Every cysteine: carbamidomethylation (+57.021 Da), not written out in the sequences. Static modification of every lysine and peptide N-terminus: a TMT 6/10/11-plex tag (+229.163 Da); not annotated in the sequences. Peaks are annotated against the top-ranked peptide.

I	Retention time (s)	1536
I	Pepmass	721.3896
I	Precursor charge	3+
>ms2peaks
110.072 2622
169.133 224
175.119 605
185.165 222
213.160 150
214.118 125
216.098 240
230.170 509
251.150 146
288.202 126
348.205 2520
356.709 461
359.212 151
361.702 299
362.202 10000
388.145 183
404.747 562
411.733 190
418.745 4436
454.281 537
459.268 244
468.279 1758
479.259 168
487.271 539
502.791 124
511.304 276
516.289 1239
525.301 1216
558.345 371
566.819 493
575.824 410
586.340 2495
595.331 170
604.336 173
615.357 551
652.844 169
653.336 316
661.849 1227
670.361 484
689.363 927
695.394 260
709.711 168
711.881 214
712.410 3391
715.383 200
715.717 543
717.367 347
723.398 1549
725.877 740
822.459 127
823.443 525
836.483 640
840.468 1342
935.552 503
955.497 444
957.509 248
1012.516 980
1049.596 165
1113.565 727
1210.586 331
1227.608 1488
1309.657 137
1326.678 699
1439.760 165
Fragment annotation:
y1 175.119
y2 288.202
y4 459.268
y5 516.289
y6 615.357
y7 712.410
y7 2+ 356.709
y8 840.468
y9 955.497
y10 1012.516
y11 1113.565
y12 1227.608
y13 1326.678
y14 1439.760
b1 359.212
b2 487.271
b3 586.340
b4 723.398
b4 2+ 362.202
b5 836.483
b5 2+ 418.745
b6 935.552
b6 2+ 468.279
b7 1049.596
b7 2+ 525.301
b8 2+ 575.824
b9 2+ 604.336
b10 2+ 661.849
b11 2+ 725.877
y8-NH3 823.443
y12-NH3 1210.586
y13-NH3 1309.657
b8-H2O 2+ 566.819
b9-H2O 2+ 595.331
b10-H2O 2+ 652.844
b10-NH3 2+ 653.336
b11-NH3 2+ 717.367
a3 558.345
precursor-H2O 3+ 715.383
precursor-NH3 3+ 715.717
internal-LV-CO 185.165
internal-LV 213.160
internal-VN 214.118
internal-NT 216.098
internal-HL 251.150
internal-NTGD 388.145
imm H 110.072
whole tag 230.170
Peptide candidates:
1) EQVHLVNTGDQPVGGNLR (prob. 0.99)
Formula: C89[13C]4H153N28[15N]O30
Monoisotopic mass: 2161.1443 Da
Cleavages seen: 16 of 17
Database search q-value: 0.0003
Order taken from the database: G15-N16

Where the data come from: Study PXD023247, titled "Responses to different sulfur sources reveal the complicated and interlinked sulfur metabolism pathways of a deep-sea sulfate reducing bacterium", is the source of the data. The material is from Oceanidesulfovibrio marinus. Sample conditions: run type: fraction series; strain: CS1; material: cells. Digestion protease: trypsin. Precursors were fragmented using HCD; instrument: Q Exactive Plus.